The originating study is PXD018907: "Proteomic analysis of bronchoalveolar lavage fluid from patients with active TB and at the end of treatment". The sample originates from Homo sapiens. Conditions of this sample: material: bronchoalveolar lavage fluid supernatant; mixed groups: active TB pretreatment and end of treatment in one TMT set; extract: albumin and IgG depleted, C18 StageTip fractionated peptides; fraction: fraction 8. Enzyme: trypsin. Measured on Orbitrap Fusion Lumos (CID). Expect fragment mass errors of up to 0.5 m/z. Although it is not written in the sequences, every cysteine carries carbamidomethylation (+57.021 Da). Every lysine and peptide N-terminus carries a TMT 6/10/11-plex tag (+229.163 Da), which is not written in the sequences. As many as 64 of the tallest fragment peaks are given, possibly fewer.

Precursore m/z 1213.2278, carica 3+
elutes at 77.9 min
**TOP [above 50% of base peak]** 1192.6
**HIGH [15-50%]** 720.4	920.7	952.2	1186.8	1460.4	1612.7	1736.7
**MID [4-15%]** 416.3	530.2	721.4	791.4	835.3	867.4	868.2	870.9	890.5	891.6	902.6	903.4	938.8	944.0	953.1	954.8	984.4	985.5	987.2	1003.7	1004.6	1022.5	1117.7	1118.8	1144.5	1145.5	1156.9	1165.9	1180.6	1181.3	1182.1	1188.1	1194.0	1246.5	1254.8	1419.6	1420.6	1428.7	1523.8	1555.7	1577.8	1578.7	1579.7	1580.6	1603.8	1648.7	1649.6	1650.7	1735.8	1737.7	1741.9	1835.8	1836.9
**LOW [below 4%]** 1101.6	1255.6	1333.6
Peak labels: y4 (416.3); y5 (530.2); b4 (720.4); b4 M+1 (721.4); b5 (791.4); b6 (890.5); b14²⁺ (902.6); b15²⁺ (952.2); y9 (984.4); b7 (1003.7); b7 M+1 (1004.6); b8 (1117.7); y10 (1144.5); y10 M+1 (1145.5); b21-H2O²⁺ (1188.1); y23²⁺ (1192.6); b9 (1254.8); b9 M+1 (1255.6); y13 (1419.6); y13 M+1 (1420.6); y15 (1577.8); y15 M+1 (1578.7); y16 (1648.7); y17 (1735.8)
Peptide: IYVDAVINHM(+15.99)CGNAVSAGTSSTCGSYFNPGSR 99%
PTMs: oxidation on M10; Mass error: +0.5 ppm; Explained intensity: 45%; Bonds covered: 15 of 31; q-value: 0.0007; Precursor neutral mass: 3636.662 Da